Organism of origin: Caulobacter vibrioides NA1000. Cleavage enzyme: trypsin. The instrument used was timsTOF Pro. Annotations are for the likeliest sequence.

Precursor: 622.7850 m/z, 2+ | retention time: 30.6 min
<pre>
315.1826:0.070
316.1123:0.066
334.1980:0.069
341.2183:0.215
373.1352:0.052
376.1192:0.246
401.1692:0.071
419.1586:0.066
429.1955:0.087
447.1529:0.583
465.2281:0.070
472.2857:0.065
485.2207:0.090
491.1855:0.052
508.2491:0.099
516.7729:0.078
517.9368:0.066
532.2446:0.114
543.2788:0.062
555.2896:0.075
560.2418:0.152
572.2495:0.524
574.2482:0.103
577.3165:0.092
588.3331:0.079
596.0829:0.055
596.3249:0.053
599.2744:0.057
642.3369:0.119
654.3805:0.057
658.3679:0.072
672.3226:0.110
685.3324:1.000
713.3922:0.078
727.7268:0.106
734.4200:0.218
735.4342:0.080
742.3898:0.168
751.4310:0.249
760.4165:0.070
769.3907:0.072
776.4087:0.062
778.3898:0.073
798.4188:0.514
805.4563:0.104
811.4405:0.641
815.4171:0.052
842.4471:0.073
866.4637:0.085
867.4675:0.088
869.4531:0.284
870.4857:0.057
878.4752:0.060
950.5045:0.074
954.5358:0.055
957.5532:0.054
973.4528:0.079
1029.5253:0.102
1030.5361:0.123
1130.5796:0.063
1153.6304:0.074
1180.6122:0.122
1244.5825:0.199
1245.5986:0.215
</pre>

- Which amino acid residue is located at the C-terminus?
  R = arginine.

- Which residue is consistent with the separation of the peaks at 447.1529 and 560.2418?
  It works out to 113.0889, which fits leucine or isoleucine (L/I) (residue mass 113.0841).

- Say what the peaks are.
  485.2207	y3
572.2495	y4
685.3324	y5
798.4188	y6
869.4531	y7
376.1192	b3
447.1529	b4
560.2418	b5
508.2491	y4-CH4SO
734.4200	y6-CH4SO
805.4563	y7-CH4SO
419.1586	a4
532.2446	a5
316.1123	int(DEA)
429.1955	int(DEAI)

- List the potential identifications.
  MDEAIISYM[Oxidation]R
Certainty: confident
Another precursor seems to contribute: LTYDPEALPPK (2+), giving y3 341.2183, y6 654.3805, y7 751.4310, y8 866.4637, y9 1029.5253, y10 1130.5796